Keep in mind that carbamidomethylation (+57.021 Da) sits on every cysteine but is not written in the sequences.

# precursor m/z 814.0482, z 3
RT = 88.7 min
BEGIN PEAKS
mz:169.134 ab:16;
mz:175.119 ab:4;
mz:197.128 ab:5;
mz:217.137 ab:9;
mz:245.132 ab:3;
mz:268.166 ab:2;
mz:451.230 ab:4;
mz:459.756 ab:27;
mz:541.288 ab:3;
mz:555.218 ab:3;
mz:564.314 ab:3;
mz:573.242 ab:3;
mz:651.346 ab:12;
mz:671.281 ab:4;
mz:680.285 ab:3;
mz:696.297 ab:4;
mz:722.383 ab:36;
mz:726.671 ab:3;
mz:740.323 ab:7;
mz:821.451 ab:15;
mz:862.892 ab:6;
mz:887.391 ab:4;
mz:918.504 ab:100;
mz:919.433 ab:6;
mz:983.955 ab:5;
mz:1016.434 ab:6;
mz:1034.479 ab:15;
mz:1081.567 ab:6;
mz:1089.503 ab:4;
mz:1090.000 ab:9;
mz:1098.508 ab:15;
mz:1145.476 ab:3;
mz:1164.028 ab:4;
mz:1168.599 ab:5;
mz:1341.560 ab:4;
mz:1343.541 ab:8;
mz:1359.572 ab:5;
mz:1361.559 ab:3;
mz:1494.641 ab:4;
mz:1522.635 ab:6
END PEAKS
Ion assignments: 175.119 [y1 +R]; 451.230 [y3 +FE]; 564.314 [y4 +L]; 651.346 [y5 +S]; 722.383 [y6 +A]; 821.451 [y7 +V]; 918.504 [y8 +P]; 459.756 [y8^2+]; 1081.567 [y9 +Y]; 541.288 [y9^2+]; 1168.599 [y10 +S]; 862.892 [y14^2+]; 919.433 [y15^2+ +I]; 983.955 [y16^2+ +E]; 1034.479 [y17^2+ +T]; 1098.508 [y18^2+ +Q]; 1164.028 [y19^2+ +M]; 245.132 [b2 +LM]; 1359.572 [b11]; 1522.635 [b12 +Y]; 1089.503 [y18-H2O^2+]; 1090.000 [y18-NH3^2+]; 1341.560 [b11-H2O]; 217.137 [a2]; 1494.641 [a12]; 169.134 [internal-PV-CO]; 197.128 [internal-PV]; 268.166 [internal-PVA]
Best hit: LMQTEIFEEESYPVASLFER, carrying a sodium ion in place of a proton (+21.982 Da) at an undetermined site
Match confidence: strong, 90%
Protein match: DNA replication licensing factor MCM3 (MCM3, P24279)
Species: Saccharomyces cerevisiae
Neutral mass: 2439.123 Da

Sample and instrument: The sample is from Saccharomyces cerevisiae. Recorded for this sample: run type: fraction series; material: purified MCM2-7 double hexamer-Sld3/Sld7 protein complex; treatment: BS3 crosslinking; dose: 5 mM BS3; extract: tryptic peptides, size exclusion enriched crosslinked peptides; fraction: SEC fraction 8. The proteins underwent trypsin digestion. Spectrometer: Orbitrap Fusion Lumos.